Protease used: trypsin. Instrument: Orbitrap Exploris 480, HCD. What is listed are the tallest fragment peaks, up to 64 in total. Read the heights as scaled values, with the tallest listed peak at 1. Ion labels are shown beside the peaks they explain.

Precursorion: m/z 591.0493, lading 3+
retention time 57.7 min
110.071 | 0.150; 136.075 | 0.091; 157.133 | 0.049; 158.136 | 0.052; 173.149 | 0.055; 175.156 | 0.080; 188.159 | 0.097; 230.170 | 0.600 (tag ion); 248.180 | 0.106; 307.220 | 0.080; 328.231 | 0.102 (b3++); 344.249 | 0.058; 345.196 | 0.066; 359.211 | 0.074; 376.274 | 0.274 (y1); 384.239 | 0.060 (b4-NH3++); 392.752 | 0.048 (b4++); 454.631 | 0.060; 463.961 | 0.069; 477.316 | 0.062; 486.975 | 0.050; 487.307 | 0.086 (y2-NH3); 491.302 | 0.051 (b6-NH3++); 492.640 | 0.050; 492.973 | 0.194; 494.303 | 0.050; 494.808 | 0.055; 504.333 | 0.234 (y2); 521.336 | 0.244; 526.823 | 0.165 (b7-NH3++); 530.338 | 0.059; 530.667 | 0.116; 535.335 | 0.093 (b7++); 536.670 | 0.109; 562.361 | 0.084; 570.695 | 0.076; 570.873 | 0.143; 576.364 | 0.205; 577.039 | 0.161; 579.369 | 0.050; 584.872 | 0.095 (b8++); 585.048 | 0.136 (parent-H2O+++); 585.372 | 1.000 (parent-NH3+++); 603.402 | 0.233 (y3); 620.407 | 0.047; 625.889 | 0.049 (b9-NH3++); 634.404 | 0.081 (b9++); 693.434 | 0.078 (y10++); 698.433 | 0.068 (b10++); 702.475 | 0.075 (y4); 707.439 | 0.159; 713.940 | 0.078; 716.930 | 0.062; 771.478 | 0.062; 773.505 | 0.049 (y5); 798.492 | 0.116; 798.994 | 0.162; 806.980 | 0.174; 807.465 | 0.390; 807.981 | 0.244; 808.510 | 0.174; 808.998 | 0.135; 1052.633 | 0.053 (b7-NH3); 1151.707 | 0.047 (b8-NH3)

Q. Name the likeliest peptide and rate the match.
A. (+229.16)-RIRELTAVVQK(+229.16)
Match confidence: 99%